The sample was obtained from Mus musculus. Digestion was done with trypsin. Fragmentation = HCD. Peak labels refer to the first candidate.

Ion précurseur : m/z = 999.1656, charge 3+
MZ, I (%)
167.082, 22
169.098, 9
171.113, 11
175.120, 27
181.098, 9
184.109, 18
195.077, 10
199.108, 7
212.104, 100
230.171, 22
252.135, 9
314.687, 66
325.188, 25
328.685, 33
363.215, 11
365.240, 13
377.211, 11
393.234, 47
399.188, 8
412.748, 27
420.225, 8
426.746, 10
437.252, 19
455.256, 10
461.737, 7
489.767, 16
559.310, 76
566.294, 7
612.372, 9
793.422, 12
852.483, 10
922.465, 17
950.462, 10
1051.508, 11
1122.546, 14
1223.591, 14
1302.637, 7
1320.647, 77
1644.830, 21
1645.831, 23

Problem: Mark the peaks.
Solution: 175.120 is y1, 437.252 is y3, 566.294 is y4, 793.422 is y6, 922.465 is y7, 461.737 is y7 2+, 1051.508 is y8, 1122.546 is y9, 1223.591 is y10, 1320.647 is y11, 1644.830 is y14, 393.234 is b1, 950.462 is b6, 420.225 is y3-NH3, 1302.637 is y11-H2O, 559.310 is b3-H3PO4, 852.483 is b6-H3PO4, 365.240 is a1, 169.098 is int. AP, 171.113 is int. PT-CO, 181.098 is int. PT-H2O, 184.109 is int. PN-CO, 199.108 is int. PT, 212.104 is int. PN, 325.188 is int. PNL, 399.188 is int. PTAE, 230.171 is whole tag, 1645.831 is y14 iso1

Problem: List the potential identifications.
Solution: {"(tmt)-YPS(ph)PPVGSVSAPNLPTAEENLEYVR": "high, 99%"}